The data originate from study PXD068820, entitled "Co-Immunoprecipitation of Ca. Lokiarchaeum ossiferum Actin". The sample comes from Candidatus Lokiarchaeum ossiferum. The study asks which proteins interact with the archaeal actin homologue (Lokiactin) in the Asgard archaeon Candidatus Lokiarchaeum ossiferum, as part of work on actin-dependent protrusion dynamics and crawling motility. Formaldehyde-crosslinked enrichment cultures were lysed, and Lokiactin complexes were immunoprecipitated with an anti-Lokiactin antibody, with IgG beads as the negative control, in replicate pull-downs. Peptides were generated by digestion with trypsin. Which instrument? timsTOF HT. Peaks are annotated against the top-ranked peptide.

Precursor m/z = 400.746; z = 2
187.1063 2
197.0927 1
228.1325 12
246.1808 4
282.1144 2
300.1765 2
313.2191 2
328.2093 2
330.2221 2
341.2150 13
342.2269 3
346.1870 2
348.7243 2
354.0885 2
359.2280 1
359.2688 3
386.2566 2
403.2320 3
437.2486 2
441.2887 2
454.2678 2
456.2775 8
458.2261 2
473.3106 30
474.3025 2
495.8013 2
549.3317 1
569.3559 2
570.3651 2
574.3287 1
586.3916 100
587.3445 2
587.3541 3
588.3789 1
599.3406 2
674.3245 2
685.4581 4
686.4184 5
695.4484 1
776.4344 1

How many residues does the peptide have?
7 residues long.

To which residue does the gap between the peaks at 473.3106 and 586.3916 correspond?
The gap is 113.0810, which matches leucine or isoleucine (L/I), residue mass 113.0841.

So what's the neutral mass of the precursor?
The calculation (m/z − 1.00728) × 2 returns 799.477 Da.

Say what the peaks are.
mz,ion
246.18,y2 +VK
359.27,y3 +I
473.31,y4 +N
586.39,y5 +I
685.46,y6 +V
456.28,y4-NH3
569.36,y5-NH3
197.09,b2-H2O
187.11,a2
228.13,internal IN
341.22,internal INI

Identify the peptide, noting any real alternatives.
DVINIVK [0.99]

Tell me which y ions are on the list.
y2, y3, y4, y5 and y6.

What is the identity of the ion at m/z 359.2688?
The annotation at m/z 359.2688 is y3, which stands for the last 3 residues (IVK), charge 1+.

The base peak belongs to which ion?
m/z 586.3916 corresponds to y5, i.e. the last 5 residues (INIVK), charge 1+.

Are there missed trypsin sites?
It has none.